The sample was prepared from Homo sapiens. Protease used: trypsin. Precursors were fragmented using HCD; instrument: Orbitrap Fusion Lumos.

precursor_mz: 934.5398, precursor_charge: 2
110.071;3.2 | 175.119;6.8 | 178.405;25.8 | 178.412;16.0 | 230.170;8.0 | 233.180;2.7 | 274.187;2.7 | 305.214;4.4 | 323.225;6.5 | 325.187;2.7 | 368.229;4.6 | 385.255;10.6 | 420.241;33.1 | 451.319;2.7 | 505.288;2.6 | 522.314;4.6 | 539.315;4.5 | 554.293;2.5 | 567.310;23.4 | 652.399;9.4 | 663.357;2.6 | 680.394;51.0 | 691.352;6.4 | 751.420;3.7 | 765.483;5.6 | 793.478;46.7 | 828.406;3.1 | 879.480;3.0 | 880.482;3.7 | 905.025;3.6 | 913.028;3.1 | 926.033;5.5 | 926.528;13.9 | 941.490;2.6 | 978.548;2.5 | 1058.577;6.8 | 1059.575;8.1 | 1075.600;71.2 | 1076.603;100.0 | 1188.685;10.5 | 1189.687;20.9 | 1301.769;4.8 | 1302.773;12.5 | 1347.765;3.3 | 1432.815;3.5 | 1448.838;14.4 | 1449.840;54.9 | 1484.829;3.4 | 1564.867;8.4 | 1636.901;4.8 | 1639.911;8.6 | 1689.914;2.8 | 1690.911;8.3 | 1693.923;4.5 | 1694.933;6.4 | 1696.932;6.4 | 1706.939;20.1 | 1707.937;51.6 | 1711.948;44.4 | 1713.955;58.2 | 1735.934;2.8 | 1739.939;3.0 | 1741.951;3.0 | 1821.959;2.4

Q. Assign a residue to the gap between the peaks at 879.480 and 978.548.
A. Spacing 99.068 -> valine (V), residue mass 99.068.

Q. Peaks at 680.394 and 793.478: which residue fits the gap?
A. The spacing comes out at 113.084. That corresponds to leucine or isoleucine (L/I), residue mass 113.084.

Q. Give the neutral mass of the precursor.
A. 1867.065 Da, obtained as 2 × (m/z − 1.00728).

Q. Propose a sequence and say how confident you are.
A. [TMTpro]-DFLIPVQTQHPIR
Est. probability: 99%

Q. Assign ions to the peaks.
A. y1 +R 175.119 | y3 +PI 385.255 | y4 +H 522.314 | y6 +TQ 751.420 | y7 +Q 879.480 | y8 +V 978.548 | y9 +P 1075.600 | y10 +I 1188.685 | y11 +L 1301.769 | y12 +F 1448.838 | b1 +[TMTpro]-D 420.241 | b2 +F 567.310 | b3 +L 680.394 | b4 +I 793.478 | y3-NH3 368.229 | y4-NH3 505.288 | y9-NH3 1058.577 | a2 539.315 | a3 652.399 | a4 765.483 | prec-NH3^2 926.033 | PVQ internal 325.187 | PVQTQ internal 554.293 | PVQTQH internal 691.352 | Imm-H 110.071 | cleaved tag 305.214 | y9-NH3 M+1 1059.575

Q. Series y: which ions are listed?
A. y1, y3, y4, y6, y7, y8, y9, y10, y11 and y12.

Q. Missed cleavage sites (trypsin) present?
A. No site was missed.

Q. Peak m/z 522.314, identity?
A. That's y4 at m/z 522.314, in other words the last 4 residues (HPIR), charge 1+.

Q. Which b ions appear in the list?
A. b1, b2, b3 and b4.